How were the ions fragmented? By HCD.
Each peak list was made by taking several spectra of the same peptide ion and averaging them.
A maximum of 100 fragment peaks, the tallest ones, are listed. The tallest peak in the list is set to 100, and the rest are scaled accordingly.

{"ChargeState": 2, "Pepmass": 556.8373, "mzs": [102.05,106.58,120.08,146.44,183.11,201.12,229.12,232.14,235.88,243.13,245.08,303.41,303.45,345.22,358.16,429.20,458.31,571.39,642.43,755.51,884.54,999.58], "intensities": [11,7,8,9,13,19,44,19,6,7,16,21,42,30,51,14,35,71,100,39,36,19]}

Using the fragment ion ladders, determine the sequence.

Precursor m/z 556.8373, charge 2+, neutral mass 1111.660 Da.

y ladder, read from the C-terminal end, beginning with water plus a proton (19.018):
y2 232.14: +213.12 = a gap that may be G + R, or N + V (this step gives no order)
y3 345.22: +113.08 = L/I
y4 458.31: +113.09 = L/I
y5 571.39: +113.08 = L/I
y6 642.43: +71.04 = A
y7 755.51: +113.08 = L/I
y9 999.58: +244.07 = a gap that may be D + E, or M(+15.99) + P (this step gives no order)
Going from the last y ion to the whole peptide (MH+): 113.09 = L/I

b series, N-terminal end first, starting from the mass of a proton (1.007):
b2 229.12: +228.11 = a gap that may be D + L/I, or E + V, or M + P (this step gives no order)
b3 358.16: +129.04 = E

Joining the ladders at b 229.12 and y 999.58: 115.03 = D

The steps fix LDELALLL<gap 213.12>, where a mass stands for residues that they leave open. Any L could be I.

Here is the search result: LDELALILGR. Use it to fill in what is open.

Gap 213.12 -> GR (213.123)
Total: 1111.660 Da calculated, 1111.660 Da from the precursor.

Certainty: high
Peak labels: 232.14 y2; 345.22 y3; 458.31 y4; 571.39 y5; 642.43 y6; 755.51 y7; 999.58 y9; 229.12 b2; 358.16 b3; 201.12 a2; 243.13 int. EL; 245.08 int. DE; 429.20 int. DELA; 102.05 imm(E)